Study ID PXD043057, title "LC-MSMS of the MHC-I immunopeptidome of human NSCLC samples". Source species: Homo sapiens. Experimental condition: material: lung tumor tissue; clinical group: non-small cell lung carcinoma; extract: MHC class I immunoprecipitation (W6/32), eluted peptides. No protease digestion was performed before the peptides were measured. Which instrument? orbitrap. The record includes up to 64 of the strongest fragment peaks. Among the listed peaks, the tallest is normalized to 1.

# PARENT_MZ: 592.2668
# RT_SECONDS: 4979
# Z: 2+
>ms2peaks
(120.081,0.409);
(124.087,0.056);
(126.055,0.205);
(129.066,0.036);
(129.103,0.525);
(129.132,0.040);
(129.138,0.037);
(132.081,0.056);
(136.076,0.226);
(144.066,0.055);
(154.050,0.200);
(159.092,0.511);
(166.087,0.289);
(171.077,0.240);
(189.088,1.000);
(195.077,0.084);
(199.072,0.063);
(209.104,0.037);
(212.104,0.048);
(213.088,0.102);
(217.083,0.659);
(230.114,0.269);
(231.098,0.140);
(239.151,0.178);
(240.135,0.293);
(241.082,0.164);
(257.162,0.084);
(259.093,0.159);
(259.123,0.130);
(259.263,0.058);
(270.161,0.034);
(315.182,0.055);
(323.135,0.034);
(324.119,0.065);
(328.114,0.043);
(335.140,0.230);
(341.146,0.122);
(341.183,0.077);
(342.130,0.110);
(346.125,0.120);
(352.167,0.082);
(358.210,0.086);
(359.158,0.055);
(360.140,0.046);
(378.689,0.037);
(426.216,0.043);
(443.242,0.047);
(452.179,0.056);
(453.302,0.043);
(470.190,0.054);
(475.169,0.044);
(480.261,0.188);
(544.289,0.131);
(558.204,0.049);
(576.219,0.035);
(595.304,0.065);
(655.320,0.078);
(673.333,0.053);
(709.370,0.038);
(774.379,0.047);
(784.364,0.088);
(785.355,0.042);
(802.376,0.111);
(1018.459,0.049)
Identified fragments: {"y1 +F": 166.087, "y2 +W": 352.167, "y3 +K": 480.261, "y5 +TQ": 709.370, "b2 +SE": 217.083, "b3 +E": 346.125, "b4 +E": 475.169, "b5 +T": 576.219, "b8 +QKW": 1018.459, "b2-H2O": 199.072, "b3-H2O": 328.114, "b5-H2O": 558.204, "a2": 189.088, "internal TQ-H2O": 212.104, "internal ET-H2O": 213.088, "internal TQ": 230.114, "internal ET": 231.098, "internal EE-H2O": 241.082, "internal QK": 257.162, "internal EE": 259.093, "internal KW": 315.182, "internal ETQ-H2O": 341.146, "internal EET-H2O": 342.130, "internal TQK": 358.210, "internal ETQ": 359.158, "internal EET": 360.140, "internal QKW": 443.242, "internal TQKW": 544.289, "Imm-F": 120.081, "Imm-W": 159.092}
Ranked matches:
* SEEETQKWF, high
PTMs: none; Monoisotopic mass: 1182.5193 Da; Intensity explained: 59%; Source protein: Homeodomain-only protein (HOPX, Q9BPY8); Order not shown by the fragments: S1-E2